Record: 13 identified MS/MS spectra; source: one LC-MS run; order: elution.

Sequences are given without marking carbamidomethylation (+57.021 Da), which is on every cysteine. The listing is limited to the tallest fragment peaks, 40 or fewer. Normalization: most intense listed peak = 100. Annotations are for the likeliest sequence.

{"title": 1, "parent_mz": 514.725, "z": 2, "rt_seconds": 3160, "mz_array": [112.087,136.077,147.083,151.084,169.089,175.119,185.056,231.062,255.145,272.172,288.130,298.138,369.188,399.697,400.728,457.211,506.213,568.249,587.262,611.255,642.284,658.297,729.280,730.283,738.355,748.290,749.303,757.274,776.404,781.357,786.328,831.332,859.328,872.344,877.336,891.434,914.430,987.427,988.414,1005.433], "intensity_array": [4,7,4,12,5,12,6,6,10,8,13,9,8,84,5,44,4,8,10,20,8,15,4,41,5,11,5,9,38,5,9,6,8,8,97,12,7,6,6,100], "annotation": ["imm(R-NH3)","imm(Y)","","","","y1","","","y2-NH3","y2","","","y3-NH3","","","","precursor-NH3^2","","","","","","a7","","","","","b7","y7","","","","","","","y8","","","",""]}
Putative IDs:
1. DDGLGYNPR and a sodium ion in place of a proton (+21.982 Da), position not fixed by the fragments | very likely, 90%
Measured neutral mass: 1027.435 Da

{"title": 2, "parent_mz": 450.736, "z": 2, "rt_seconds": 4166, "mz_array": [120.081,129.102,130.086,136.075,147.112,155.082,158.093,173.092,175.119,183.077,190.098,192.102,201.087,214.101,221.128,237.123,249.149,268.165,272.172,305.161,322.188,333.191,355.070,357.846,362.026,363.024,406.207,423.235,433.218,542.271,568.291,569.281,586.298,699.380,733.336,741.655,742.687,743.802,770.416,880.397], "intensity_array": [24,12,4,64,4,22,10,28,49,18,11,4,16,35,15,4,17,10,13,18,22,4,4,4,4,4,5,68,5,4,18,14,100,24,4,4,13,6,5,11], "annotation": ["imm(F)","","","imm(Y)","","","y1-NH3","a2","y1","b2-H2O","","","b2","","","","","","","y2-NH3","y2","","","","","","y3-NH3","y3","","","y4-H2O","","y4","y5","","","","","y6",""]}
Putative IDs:
1. EAIYTFR picked at isotope +1 | near certain, 99%
Molecular formula: C42H62N10O12
Calculated monoisotopic mass: 898.4549 Da
Measured neutral mass: 899.457 Da (M+1 peak)
Order taken from the database: none

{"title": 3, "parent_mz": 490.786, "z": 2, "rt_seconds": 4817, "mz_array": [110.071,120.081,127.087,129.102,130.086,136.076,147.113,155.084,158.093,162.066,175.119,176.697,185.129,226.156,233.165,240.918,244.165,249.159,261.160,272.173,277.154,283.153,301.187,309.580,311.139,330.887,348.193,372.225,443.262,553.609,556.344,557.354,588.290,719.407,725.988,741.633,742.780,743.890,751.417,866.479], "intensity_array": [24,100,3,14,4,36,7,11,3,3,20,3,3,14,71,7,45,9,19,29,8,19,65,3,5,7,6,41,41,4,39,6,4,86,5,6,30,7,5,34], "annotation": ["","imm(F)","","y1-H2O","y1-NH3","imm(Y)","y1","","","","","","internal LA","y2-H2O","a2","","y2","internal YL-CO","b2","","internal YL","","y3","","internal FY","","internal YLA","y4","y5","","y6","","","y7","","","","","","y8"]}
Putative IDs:
1. IFYLAAGPK picked at isotope +1 | near certain, 99%
Molecular formula: C49H74N10O11
Calculated monoisotopic mass: 978.5539 Da
Measured neutral mass: 979.557 Da (M+1 peak)
Order taken from the database: none

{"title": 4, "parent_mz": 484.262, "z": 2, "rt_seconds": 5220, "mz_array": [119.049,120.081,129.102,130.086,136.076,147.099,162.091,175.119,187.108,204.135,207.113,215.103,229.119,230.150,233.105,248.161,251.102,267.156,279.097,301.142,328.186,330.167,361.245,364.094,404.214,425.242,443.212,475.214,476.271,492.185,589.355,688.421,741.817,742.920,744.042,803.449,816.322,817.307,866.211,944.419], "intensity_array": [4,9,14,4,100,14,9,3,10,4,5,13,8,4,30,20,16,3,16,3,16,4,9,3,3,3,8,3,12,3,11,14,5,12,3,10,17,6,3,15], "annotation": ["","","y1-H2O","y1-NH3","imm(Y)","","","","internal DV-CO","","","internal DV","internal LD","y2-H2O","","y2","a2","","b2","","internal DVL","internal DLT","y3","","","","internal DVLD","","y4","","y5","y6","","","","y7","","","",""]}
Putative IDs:
1. YDVLDLTK picked at isotope +1 | near certain, 99%
Molecular formula: C44H71N9O15
Calculated monoisotopic mass: 965.5070 Da
Measured neutral mass: 966.509 Da (M+1 peak)
Order taken from the database: T7-K8

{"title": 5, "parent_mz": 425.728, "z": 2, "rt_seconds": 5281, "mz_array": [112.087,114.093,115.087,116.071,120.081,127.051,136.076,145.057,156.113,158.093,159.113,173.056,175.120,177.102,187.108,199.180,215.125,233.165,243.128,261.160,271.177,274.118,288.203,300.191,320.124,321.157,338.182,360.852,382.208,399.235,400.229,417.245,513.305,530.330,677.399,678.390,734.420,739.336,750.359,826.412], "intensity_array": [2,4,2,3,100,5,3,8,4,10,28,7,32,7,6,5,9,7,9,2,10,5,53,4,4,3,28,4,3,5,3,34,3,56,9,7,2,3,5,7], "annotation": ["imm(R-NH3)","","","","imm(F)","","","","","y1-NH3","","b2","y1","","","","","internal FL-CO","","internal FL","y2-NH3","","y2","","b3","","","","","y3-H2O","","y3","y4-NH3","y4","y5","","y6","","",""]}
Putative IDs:
1. DGFLELR picked at isotope +1 | near certain, 99%
Molecular formula: C38H60N10O12
Calculated monoisotopic mass: 848.4392 Da
Measured neutral mass: 849.441 Da (M+1 peak)
Order taken from the database: none

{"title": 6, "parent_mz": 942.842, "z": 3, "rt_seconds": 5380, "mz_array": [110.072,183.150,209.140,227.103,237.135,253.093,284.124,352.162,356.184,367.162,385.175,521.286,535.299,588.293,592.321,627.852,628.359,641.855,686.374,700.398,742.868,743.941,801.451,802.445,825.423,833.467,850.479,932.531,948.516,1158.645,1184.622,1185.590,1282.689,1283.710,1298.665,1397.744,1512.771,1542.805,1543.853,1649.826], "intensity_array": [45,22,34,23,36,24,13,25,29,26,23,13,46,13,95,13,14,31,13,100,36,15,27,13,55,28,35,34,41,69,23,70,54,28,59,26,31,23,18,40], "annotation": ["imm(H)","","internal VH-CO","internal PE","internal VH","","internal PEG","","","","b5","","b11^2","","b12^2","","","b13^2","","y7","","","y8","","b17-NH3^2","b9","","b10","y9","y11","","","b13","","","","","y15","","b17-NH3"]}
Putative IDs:
1. AAGGQIVHVVHNVPEGTPIFTPGTNLAK picked at isotope +2 | very likely, 90%
Molecular formula: C127H202N36O37
Calculated monoisotopic mass: 2823.5032 Da
Measured neutral mass: 2825.504 Da (M+2 peak)
Order taken from the database: A1-Q5, I6-V9, P14-T17, P18-I19, P22-K28

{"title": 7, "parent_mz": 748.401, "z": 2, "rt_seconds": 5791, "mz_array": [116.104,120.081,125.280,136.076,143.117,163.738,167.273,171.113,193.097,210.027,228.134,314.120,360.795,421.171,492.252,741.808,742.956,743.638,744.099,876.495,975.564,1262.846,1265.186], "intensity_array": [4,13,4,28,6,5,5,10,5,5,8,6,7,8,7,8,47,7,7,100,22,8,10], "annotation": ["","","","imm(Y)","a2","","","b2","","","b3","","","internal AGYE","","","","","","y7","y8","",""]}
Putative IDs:
1. VAGYEVPQLYISR picked at isotope +1 | very likely, 90%
Molecular formula: C69H107N17O20
Calculated monoisotopic mass: 1493.7878 Da
Measured neutral mass: 1494.787 Da (M+1 peak)
Order taken from the database: V1-A2, Y4-E5, P7-R13

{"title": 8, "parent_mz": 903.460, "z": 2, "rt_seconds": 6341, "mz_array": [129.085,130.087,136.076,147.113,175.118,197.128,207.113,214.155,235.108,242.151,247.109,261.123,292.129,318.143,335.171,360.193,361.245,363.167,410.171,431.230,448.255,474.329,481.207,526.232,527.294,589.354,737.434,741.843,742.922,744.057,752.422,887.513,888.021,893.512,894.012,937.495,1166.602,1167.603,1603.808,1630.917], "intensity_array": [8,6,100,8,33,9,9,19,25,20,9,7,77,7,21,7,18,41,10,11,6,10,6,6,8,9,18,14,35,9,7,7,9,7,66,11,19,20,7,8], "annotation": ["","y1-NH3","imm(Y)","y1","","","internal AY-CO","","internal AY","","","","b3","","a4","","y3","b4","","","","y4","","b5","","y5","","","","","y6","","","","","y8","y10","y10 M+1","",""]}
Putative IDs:
1. GAYAYLTQNAYDITIK picked at isotope +1 | near certain, 99%
Molecular formula: C83H125N19O26
Calculated monoisotopic mass: 1803.9043 Da
Measured neutral mass: 1804.905 Da (M+1 peak)
Order taken from the database: G1-Y3, T7-Q8, N9-A10, T14-I15

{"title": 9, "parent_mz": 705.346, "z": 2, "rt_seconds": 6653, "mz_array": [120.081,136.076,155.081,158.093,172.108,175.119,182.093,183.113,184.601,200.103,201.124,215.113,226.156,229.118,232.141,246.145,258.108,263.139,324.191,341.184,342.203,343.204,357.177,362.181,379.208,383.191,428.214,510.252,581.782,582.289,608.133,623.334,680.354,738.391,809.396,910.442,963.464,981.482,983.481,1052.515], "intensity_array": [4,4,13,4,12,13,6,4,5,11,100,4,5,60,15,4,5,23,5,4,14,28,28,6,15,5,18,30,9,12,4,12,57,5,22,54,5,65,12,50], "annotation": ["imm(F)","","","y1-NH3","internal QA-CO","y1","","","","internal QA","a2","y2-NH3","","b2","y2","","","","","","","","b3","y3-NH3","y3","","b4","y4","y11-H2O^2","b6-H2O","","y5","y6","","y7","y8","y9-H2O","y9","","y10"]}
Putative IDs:
1. DLQAATEGLMFGR picked at isotope +1 | near certain, 99%
Molecular formula: C60H97N17O20S
Calculated monoisotopic mass: 1407.6816 Da
Measured neutral mass: 1408.677 Da (M+1 peak)
Order taken from the database: D1-L2

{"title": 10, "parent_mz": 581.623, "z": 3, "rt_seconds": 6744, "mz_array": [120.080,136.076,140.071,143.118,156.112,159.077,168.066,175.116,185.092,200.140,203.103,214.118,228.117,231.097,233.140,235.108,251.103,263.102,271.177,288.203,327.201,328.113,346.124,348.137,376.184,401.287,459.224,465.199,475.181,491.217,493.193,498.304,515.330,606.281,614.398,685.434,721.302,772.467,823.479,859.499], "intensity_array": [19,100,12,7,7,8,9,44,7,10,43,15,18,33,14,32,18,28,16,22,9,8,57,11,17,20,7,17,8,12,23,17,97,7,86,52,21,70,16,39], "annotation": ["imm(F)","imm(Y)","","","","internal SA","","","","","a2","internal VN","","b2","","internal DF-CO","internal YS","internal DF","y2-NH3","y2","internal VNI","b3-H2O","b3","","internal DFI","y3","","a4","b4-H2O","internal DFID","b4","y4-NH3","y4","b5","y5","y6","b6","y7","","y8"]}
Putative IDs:
1. TEDFIDYSSAVNIIR | near certain, 99%
Molecular formula: C77H119N19O27
Calculated monoisotopic mass: 1741.8523 Da
Measured neutral mass: 1741.847 Da
Specificity: one end was not made by the enzyme
Order taken from the database: T1-E2, I14-R15

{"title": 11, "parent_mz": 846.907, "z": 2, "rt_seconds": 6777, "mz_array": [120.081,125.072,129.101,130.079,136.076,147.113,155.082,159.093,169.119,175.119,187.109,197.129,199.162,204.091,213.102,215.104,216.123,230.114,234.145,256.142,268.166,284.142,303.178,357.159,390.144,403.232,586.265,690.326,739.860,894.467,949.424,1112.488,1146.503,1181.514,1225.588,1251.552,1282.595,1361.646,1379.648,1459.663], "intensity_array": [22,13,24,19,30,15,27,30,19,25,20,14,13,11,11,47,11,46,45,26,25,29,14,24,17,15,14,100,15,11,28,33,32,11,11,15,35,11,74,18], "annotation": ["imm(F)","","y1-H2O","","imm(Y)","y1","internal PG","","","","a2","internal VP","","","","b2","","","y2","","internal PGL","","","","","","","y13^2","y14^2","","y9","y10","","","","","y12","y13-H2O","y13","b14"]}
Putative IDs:
1. VDVPGLYSSIFSGDSK, carrying a sodium ion in place of a proton (+21.982 Da) at an undetermined site | very likely, 90%
Measured neutral mass: 1691.799 Da

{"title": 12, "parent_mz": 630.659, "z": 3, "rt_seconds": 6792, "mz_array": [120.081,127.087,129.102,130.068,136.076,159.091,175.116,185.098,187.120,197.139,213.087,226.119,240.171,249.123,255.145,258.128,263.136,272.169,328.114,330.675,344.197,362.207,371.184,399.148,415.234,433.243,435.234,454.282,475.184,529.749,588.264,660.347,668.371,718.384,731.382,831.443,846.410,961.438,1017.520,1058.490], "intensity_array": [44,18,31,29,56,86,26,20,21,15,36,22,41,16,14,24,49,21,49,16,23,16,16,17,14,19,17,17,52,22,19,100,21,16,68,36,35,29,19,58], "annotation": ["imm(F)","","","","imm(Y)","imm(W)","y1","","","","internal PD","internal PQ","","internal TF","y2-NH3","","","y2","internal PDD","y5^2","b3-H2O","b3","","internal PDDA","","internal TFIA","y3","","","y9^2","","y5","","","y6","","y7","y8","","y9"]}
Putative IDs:
1. ITFIAWVPDDAPQYPR picked at isotope +1 | near certain, 98%
Molecular formula: C90H129N21O24
Calculated monoisotopic mass: 1887.9519 Da
Measured neutral mass: 1888.955 Da (M+1 peak)
Order taken from the database: I1-F3, I4-V7, P12-Q13

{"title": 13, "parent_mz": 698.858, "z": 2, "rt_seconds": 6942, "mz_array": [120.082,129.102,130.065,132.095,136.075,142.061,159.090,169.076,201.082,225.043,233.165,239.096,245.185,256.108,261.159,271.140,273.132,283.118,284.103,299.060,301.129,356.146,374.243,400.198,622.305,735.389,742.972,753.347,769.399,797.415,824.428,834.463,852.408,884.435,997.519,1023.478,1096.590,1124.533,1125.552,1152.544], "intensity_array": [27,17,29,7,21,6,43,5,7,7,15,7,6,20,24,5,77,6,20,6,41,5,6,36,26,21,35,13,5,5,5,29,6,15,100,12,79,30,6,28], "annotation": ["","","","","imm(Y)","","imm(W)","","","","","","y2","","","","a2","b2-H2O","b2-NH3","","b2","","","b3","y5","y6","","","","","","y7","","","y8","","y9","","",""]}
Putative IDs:
1. NWVYVLPEEIL, carrying a sodium ion in place of a proton (+21.982 Da) at an undetermined site | very likely, 90%
Measured neutral mass: 1395.701 Da

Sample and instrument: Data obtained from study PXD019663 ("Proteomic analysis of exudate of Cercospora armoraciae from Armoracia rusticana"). The sample under study is from Cercospora armoraciae. Experimental condition: material: hyphal exudate droplets; medium: potato dextrose agar; time: 20 days growth. The peptides come from proteins digested with trypsin. The spectra were recorded on Orbitrap Fusion Lumos.